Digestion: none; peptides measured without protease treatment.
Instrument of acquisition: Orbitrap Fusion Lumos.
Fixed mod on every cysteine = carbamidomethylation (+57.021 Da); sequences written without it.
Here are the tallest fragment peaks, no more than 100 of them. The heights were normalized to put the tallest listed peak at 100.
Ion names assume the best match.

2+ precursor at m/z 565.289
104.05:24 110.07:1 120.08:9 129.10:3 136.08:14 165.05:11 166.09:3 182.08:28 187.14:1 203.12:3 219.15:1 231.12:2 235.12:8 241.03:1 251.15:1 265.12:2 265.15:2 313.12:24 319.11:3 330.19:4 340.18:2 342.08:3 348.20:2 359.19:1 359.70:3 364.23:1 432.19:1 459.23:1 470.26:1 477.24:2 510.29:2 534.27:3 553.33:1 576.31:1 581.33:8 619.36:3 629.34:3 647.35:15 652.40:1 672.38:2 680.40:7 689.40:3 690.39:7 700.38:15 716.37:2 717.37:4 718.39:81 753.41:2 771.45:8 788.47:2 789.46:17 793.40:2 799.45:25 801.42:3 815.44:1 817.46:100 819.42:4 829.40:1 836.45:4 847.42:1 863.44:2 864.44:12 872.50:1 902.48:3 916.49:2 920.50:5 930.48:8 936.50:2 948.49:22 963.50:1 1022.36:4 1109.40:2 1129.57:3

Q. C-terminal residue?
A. Tyrosine, written Y.

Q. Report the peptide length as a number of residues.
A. Residues: 10.

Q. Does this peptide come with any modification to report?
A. No.

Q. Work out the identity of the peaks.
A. 182.08: y1+ | 313.12: y2+ | 235.12: b2+ | 348.20: b3+ | 477.24: b4+ | 534.27: b5+ | 647.35: b6+ | 718.39: b7+ | 359.70: b7++ | 817.46: b8+ | 948.49: b9+ | 330.19: b3-H2O+ | 459.23: b4-H2O+ | 629.34: b6-H2O+ | 700.38: b7-H2O+ | 799.45: b8-H2O+ | 930.48: b9-H2O+ | 619.36: a6+ | 690.39: a7+ | 789.46: a8+ | 920.50: a9+ | 1129.57: precursor+ | 203.12: int VM-CO | 231.12: int VM | 340.18: int PIE | 510.29: int PIEGL | 581.33: int PIEGLA | 104.05: immonium M | 110.07: immonium H | 136.08: immonium Y

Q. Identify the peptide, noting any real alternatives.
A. HPIEGLAVMY
Probability correct: 99%

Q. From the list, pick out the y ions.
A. y1 and y2.

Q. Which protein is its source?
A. Protein GPR108 (GPR108, Q9NPR9, Homo sapiens), residues 322 to 331.